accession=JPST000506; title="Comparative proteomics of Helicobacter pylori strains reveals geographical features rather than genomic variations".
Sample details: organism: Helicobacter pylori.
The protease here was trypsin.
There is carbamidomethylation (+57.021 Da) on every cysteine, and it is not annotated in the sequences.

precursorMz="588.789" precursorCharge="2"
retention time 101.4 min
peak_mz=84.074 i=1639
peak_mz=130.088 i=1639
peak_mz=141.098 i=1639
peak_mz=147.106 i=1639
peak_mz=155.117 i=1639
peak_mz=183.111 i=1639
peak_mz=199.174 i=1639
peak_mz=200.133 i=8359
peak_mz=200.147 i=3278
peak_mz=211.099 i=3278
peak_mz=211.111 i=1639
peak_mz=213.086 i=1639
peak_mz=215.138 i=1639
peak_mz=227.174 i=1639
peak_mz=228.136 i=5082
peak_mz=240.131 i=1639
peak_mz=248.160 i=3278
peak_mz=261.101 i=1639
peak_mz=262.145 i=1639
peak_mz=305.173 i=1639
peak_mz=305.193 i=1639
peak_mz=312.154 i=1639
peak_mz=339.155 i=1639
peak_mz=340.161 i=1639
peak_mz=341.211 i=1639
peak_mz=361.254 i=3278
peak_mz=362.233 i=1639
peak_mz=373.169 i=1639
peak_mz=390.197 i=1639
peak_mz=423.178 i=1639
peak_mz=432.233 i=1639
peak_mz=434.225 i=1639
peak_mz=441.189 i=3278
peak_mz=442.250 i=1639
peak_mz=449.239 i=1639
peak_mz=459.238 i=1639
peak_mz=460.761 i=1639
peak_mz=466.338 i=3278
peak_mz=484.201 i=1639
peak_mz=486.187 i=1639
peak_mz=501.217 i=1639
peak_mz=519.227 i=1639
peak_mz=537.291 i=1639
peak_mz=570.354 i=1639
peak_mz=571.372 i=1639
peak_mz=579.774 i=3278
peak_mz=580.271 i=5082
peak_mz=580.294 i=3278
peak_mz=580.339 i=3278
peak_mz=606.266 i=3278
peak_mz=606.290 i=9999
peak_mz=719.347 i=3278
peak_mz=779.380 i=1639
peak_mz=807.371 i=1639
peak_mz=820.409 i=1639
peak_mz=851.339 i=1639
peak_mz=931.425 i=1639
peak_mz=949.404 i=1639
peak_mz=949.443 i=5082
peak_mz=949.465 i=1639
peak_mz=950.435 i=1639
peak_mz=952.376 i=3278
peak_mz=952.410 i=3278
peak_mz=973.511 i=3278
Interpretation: QVETISEQDK
Confidence in the match: 50%
Could also be: QVETLSEQDK - 50%
Fragment annotation (best match):
  130.09 y1-NH3
  200.13 a2
  211.11 b2-NH3
  228.14 b2
  262.15 y2
  339.16 b3-H2O
  340.16 b3-NH3
  373.17 y3-NH3
  390.20 y3
  441.19 b4-NH3
  501.22 y4-H2O
  519.23 y4
  579.77 prec-H2O++
  580.27 prec-NH3++
  606.27 y5
  719.35 y6
  820.41 y7
  931.43 y8-H2O
  949.44 y8
  950.44 y8 M+1